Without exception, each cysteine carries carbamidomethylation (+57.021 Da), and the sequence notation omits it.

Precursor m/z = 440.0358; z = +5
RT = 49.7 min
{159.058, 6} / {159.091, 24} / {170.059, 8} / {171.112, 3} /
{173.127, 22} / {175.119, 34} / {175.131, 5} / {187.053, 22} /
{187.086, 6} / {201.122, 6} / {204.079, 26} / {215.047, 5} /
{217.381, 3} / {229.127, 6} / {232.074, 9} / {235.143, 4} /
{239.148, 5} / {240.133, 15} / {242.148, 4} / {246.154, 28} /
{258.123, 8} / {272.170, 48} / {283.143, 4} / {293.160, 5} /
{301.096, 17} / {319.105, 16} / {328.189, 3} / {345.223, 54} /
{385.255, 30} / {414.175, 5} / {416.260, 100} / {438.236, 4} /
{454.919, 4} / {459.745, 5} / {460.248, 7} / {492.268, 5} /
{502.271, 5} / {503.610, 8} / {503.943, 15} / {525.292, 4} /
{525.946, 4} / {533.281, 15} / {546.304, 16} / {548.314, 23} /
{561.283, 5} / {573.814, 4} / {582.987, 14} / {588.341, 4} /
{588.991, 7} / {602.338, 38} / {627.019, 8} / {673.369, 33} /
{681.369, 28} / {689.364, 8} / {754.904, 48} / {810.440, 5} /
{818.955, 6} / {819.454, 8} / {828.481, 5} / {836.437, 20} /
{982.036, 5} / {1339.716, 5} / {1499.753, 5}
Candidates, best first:
1. CASLQKFGERAFKAWAVAR: near certain, 99%
Mods: only the fixed ones
Molecular formula: C99H154N30O25S
Theoretical neutral mass: 2195.1422 Da
Mass error: +0.2 ppm
Explained intensity: 65%
Source protein: Albumin (ALB, P02768)
Position in protein: 224-242
Observed mass: 2195.143 Da
Labelled peaks: y1 175.119; y2 246.154; y3 345.223; y4 416.260; y5 602.338; y6 673.369; y10++ 588.341; y12++ 681.369; y13++ 754.904; y13+++ 503.610; y14++ 818.955; y14+++ 546.304; y15+++ 588.991; b2 232.074; b3 319.105; y2-NH3 229.127; y5-NH3++ 293.160; y14-NH3++ 810.440; b3-H2O 301.096; b4-H2O 414.175; a2 204.079; internal AV 171.112; internal SL-CO 173.127; internal SL 201.122; internal LQ 242.148; internal AW 258.123; internal FKAW 533.281; imm W 159.091; y14++ iso1 819.454

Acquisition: Sample source (organism): Homo sapiens. Recorded for this sample: material: urine; method: MStern blot, Q Exactive, 75 min gradient, DDA. The digest was prepared with trypsin. Tandem mass spectra were obtained by HCD.